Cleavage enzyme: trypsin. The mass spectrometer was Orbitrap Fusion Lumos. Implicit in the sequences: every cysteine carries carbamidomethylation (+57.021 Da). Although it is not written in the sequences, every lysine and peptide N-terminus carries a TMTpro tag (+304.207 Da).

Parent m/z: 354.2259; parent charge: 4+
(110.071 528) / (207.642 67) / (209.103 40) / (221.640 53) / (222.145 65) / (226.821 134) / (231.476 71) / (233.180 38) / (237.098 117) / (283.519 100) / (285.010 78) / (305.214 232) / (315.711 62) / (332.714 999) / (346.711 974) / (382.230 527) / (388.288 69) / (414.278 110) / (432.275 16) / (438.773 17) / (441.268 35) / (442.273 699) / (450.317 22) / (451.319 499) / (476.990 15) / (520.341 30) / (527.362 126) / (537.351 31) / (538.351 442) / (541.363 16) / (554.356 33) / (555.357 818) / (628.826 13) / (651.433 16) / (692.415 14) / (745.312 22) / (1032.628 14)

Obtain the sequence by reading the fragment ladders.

The precursor is at m/z 354.2259, its charge is 4+, and its neutral mass is 1412.874 Da.

The y ladder begins at 19.018 (water plus a proton) and is read from the C-terminus:
y1 451.319: +432.301 = K(+304.21)
y2 538.351: +87.032 = S
y3 651.433: +113.082 = L/I
From: last y ion; to: whole peptide (MH+); difference: 762.45 = an open gap

b ladder from the N-terminus, baseline proton = 1.007:
b1 442.273: +441.266 = H with the terminal +304.21
b2 555.357: +113.084 = L/I
b3 692.415: +137.058 = H

b 692.415 plus y 651.433 differs from the neutral mass plus two protons by 71.04 = A

With a calculated mass of 1412.875 Da, HIHALSK is the matched peptide. These steps cannot tell L from I.

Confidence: near certain
Interpreted peaks: y1 +K (451.319); y2 +S (538.351); y3 +L (651.433); b1 +H (442.273); b1^2 (221.640); b2 +I (555.357); b3 +H (692.415); b3^2 (346.711); b3^3 (231.476); b4^2 +A (382.230); b5^2 +L (438.773); y2-H2O (520.341); b2-H2O (537.351); a1 (414.278); a2 (527.362); internal-HA (209.103); immonium H (110.071); cleaved tag (305.214)